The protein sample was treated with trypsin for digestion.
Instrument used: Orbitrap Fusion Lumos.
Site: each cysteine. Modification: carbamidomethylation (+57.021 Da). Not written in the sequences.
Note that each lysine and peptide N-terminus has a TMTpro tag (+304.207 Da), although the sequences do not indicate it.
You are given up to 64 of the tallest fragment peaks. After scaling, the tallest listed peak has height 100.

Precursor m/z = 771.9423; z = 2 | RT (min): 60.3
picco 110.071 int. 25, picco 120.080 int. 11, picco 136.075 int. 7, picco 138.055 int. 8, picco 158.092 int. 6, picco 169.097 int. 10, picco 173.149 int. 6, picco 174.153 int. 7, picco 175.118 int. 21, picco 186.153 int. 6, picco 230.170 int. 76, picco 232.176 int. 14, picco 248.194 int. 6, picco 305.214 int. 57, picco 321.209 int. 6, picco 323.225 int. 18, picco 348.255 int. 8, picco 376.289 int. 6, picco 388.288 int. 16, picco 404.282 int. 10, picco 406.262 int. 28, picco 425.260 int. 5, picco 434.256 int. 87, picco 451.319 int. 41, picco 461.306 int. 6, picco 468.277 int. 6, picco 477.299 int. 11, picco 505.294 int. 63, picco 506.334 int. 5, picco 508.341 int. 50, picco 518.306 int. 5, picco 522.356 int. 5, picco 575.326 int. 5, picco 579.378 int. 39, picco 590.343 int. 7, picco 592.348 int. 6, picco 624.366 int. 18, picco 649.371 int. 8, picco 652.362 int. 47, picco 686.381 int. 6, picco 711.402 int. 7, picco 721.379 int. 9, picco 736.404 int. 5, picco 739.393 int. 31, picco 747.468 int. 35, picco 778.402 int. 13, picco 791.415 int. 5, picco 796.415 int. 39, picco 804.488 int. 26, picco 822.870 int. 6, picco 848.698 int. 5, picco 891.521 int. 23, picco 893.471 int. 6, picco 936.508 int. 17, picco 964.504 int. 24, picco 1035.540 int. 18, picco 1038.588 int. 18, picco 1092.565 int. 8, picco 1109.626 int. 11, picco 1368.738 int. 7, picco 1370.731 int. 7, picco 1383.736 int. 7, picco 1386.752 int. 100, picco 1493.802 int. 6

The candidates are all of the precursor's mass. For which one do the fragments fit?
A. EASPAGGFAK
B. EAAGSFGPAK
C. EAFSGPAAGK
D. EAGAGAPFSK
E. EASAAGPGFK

Answer C: EAFSGPAAGK. Ion matches (b and y): 7 for A, 7 for B, 17 for C, 6 for D and 7 for E.

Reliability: 0.99
Peak identities: 120.080 -> immonium F | 169.097 -> int PA | 305.214 -> intact tag | 406.262 -> a(1) | 434.256 -> b(1) | 451.319 -> y(1) | 477.299 -> a(2) | 505.294 -> b(2) | 508.341 -> y(2) | 579.378 -> y(3) | 624.366 -> a(3) | 652.362 -> b(3) | 711.402 -> a(4) | 721.379 -> b(4)-H2O | 739.393 -> b(4) | 747.468 -> y(5) | 778.402 -> b(5)-H2O | 796.415 -> b(5) | 804.488 -> y(6) | 891.521 -> y(7) | 893.471 -> b(6) | 936.508 -> a(7) | 964.504 -> b(7) | 1035.540 -> b(8) | 1038.588 -> y(8) | 1092.565 -> b(9) | 1109.626 -> y(9)